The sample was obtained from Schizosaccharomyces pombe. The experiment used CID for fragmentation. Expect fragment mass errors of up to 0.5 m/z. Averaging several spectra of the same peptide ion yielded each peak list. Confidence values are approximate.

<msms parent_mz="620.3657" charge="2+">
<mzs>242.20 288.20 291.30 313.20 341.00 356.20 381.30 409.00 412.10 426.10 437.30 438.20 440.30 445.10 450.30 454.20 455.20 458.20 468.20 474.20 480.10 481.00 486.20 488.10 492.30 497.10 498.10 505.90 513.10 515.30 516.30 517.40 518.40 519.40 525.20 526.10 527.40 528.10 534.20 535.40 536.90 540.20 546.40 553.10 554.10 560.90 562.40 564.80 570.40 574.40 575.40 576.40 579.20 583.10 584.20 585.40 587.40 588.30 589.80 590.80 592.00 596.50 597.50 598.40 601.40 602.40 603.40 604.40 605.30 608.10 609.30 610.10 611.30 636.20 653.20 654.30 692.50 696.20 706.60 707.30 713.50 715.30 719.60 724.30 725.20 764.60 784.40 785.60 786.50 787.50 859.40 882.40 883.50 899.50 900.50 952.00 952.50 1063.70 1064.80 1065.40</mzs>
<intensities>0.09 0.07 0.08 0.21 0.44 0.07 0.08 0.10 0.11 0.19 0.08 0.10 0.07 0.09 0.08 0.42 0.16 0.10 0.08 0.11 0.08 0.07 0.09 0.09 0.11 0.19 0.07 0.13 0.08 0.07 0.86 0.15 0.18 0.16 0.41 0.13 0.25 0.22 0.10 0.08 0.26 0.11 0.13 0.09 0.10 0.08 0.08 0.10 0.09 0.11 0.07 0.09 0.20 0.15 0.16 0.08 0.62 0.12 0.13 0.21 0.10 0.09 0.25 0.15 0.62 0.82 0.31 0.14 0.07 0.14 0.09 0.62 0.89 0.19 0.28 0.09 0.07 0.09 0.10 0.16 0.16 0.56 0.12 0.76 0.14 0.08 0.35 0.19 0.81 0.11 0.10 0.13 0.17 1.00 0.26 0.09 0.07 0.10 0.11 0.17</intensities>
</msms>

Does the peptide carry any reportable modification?
No.

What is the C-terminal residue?
Arginine (R)

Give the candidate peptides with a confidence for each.
LAGVIAQAPMLR
Reliability: secure, 99%

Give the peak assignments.
288.20: y2; 516.30: y4; 587.40: y5; 715.30: y6; 786.50: y7; 899.50: y8; 450.30: y8++; 242.20: b3; 341.00: b4; 454.20: b5; 525.20: b6; 653.20: b7; 724.30: b8; 952.50: b10; 1065.40: b11; 636.20: b7-NH3; 707.30: b8-NH3; 313.20: a4; 611.30: parent-H2O++; 455.20: b5 M+1; 517.40: y4 M+1; 526.10: b6 M+1; 588.30: y5 M+1; 654.30: b7 M+1; 725.20: b8 M+1; 787.50: y7 M+1; 900.50: y8 M+1

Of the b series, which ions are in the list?
b3, b4, b5, b6, b7, b8, b10 and b11.

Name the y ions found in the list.
y2, y4, y5, y6, y7 and y8.

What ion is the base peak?
m/z 899.50 corresponds to y8, i.e. the last 8 residues (IAQAPMLR), charge 1+.

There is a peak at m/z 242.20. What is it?
At m/z 242.20 the ion is b3, which denotes the first 3 residues (LAG), charge 1+.